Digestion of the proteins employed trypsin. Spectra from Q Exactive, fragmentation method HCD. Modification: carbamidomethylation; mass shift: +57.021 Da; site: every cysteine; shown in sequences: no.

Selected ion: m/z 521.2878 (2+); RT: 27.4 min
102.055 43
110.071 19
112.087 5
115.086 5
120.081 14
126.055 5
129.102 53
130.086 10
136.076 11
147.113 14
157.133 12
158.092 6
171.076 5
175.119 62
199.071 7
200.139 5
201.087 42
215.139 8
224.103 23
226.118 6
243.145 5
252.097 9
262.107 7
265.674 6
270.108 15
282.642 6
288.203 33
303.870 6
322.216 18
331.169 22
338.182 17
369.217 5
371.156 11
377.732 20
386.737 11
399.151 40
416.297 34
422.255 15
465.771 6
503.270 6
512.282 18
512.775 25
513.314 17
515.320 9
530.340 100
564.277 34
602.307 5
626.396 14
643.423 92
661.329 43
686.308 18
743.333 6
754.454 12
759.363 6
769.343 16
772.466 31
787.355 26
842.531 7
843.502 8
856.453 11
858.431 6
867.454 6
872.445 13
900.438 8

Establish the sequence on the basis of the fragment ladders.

The 2+ precursor ion, m/z 521.2878, has neutral mass 1040.561 Da.

The y-ion series, read from the C-terminus, with a start of 19.018 (water plus a proton):
y1 175.119: +156.101 = R
y2 288.203: +113.084 = L/I
y3 416.297: +128.094 = K
y4 530.340: +114.043 = N
y5 643.423: +113.083 = L/I
y6 772.466: +129.043 = E
y7 843.502: +71.036 = A
Step from the last y ion to MH+: 198.07 = a gap of unknown composition

b series, read from the N-terminus, beginning at a proton (1.007):
b? 199.071: +198.064 = a gap of unknown composition
b? 270.108: +71.037 = A
b? 399.151: +129.043 = E
b? 867.454: +468.303 = a gap of unknown composition
Delta (MH+ - H2O - last b): 156.10 = R

Together the steps give <gap 198.064>AELNKLR, with each open stretch written as its mass. Mass does not tell L from I, so L stands for either.

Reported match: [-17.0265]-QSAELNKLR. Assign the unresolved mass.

- [-17.0265]-QS: calculated 198.064, observed 198.064
Its calculated mass is 1040.561 Da, and the precursor gives 1040.561.

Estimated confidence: 99%
Peak labels: y1 175.119 | y2 288.203 | y3 416.297 | y4 530.340 | y4^2 265.674 | y5 643.423 | y5^2 322.216 | y6 772.466 | y6^2 386.737 | y7 843.502 | y7^2 422.255 | y8^2 465.771 | b2 199.071 | b3 270.108 | b4 399.151 | b8 867.454 | y1-NH3 158.092 | y4-NH3 513.314 | y5-NH3 626.396 | y6-H2O 754.454 | y6-H2O^2 377.732 | b3-H2O 252.097 | a2 171.076 | a4 371.156 | precursor-H2O^2 512.282 | precursor-NH3^2 512.775 | AE internal 201.087 | NK internal 243.145 | E immonium 102.055 | R-NH3 immonium 112.087